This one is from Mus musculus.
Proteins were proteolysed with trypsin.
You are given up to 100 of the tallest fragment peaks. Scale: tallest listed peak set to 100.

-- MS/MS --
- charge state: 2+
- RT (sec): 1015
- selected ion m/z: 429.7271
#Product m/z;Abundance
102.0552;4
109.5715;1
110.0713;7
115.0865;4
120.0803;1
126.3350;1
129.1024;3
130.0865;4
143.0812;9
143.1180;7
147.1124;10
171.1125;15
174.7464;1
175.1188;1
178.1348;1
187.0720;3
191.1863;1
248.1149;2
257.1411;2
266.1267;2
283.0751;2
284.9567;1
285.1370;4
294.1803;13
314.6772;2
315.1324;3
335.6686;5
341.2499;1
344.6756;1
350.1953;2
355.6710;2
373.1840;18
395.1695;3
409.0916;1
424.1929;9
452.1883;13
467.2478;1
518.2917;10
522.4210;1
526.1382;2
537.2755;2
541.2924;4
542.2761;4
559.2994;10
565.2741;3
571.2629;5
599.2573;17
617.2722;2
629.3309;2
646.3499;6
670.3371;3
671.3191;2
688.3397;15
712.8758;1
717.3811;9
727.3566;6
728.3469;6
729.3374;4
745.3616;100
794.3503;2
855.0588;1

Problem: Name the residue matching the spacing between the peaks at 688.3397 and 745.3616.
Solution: The peaks are 57.0219 apart, matching glycine (G) with residue mass 57.0215.

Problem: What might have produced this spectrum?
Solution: LGEQHFK
Chance of being right: 98%

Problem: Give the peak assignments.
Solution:
m/z 147.11: y1+
m/z 294.18: y2+
m/z 559.30: y4+
m/z 688.34: y5+
m/z 344.68: y5++
m/z 745.36: y6+
m/z 373.18: y6++
m/z 171.11: b2+
m/z 565.27: b5+
m/z 129.10: y1-H2O+
m/z 130.09: y1-NH3+
m/z 542.28: y4-NH3+
m/z 671.32: y5-NH3+
m/z 335.67: y5-H2O++
m/z 727.36: y6-H2O+
m/z 143.12: a2+
m/z 537.28: a5+
m/z 187.07: internal-GE
m/z 266.13: internal-QH
m/z 395.17: internal-EQH
m/z 452.19: internal-GEQH
m/z 102.06: Imm-E
m/z 110.07: Imm-H
m/z 120.08: Imm-F

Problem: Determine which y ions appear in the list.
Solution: y1, y2, y4, y5 and y6.

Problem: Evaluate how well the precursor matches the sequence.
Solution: Referenced to the computed m/z of 429.7271, the error is +0.1 ppm.

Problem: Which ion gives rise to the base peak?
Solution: The signal at m/z 745.3616 corresponds to y6+, namely the last 6 residues (GEQHFK), charge 1+.